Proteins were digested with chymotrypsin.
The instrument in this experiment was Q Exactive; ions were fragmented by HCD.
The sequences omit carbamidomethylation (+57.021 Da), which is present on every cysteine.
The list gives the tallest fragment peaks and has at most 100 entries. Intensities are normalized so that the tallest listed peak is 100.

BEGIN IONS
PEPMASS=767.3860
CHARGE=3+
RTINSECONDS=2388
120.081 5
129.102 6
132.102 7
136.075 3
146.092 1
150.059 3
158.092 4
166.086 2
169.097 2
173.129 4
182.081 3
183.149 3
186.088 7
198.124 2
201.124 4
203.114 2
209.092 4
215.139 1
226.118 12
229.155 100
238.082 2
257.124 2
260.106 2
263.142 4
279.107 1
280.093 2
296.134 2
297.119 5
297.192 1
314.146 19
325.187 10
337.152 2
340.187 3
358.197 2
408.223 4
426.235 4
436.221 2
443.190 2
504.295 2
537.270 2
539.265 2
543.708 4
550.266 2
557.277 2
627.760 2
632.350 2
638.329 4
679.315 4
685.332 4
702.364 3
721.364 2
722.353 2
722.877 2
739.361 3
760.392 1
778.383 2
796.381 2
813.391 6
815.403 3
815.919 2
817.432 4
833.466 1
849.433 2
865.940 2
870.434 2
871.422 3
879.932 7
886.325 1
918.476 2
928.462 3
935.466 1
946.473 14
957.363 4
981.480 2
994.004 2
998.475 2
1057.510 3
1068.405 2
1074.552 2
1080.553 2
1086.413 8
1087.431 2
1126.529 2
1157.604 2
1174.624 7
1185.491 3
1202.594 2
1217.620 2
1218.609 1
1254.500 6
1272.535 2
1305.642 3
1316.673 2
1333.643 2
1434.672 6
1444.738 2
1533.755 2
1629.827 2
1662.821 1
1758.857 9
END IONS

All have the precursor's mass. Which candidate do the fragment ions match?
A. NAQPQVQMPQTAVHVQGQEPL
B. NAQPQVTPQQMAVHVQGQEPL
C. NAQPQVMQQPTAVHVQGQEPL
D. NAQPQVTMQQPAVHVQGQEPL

D. Matched b and y ions per candidate: 12 for A, 12 for B, 12 for C and 15 for D.

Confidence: 0.99
Peak annotations: 132.102 y1; 158.092 a2; 169.097 int(PA); 173.129 int(VT-CO); 186.088 b2; 198.124 int(QP-CO); 201.124 int(VT); 226.118 int(QP); 229.155 y2; 257.124 int(QQ); 260.106 int(MQ); 296.134 b3-H2O; 297.119 b3-NH3; 314.146 b3; 325.187 int(PQV); 340.187 y3-H2O; 358.197 y3; 426.235 int(PQVT); 443.190 int(QGQE); 504.295 int(PAVHV); 539.265 b5; 557.277 int(PQVTM); 632.350 int(PAVHVQ); 638.329 b6; 685.332 int(PQVTMQ); 721.364 b7-H2O; 722.353 b7-NH3; 739.361 b7; 815.403 b15 2+; 870.434 b16-H2O 2+; 994.004 y18 2+; 998.475 b9; 1126.529 b10; 1157.604 y11-NH3; 1174.624 y11; 1629.827 b15; 1662.821 y15